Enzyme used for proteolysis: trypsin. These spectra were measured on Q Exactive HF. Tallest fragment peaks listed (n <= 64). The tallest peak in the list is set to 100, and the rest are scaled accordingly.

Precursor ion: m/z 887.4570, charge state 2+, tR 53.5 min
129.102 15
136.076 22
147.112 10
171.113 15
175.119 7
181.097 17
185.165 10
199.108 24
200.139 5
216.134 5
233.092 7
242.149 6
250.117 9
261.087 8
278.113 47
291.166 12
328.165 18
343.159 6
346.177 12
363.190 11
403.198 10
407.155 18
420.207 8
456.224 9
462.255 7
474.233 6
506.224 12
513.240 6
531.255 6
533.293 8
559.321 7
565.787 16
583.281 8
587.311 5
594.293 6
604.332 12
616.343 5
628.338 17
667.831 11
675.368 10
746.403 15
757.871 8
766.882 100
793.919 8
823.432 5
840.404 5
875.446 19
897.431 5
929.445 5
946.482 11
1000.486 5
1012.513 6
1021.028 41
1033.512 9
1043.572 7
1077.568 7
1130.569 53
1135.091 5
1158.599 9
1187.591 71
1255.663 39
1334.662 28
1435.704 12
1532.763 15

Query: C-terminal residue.
Lysine, K.

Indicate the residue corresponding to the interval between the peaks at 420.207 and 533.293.
A difference of 113.086 is observed; it matches leucine or isoleucine (L/I), residue mass 113.084.

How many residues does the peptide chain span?
19 residues.

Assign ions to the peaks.
147.112 y1 +K; 291.166 y3 +GS; 420.207 y4 +E; 533.293 y5 +L; 604.332 y6 +A; 675.368 y7 +A; 746.403 y8 +A; 875.446 y9 +E; 946.482 y10 +A; 1033.512 y11 +S; 1130.569 y12 +P; 565.787 y12++; 1187.591 y13 +G; 594.293 y13++; 1334.662 y14 +F; 667.831 y14++; 1435.704 y15 +T; 1532.763 y16 +P; 766.882 y16++; 823.432 y17++ +I; 242.149 b3 +AGI; 587.311 b6 +PTF; 129.102 y1-H2O; 216.134 y2-H2O; 929.445 y10-NH3; 757.871 y16-H2O++; 559.321 a6; 171.113 internal GI; 181.097 internal PT-H2O; 199.108 internal PT; 328.165 internal PTF-H2O; 343.159 internal AEAA; 346.177 internal PTF; 403.198 internal PTFG

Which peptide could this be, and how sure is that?
AGIPTFGPSAEAAALEGSK
Assignment confidence: 99%

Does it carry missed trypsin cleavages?
There are none.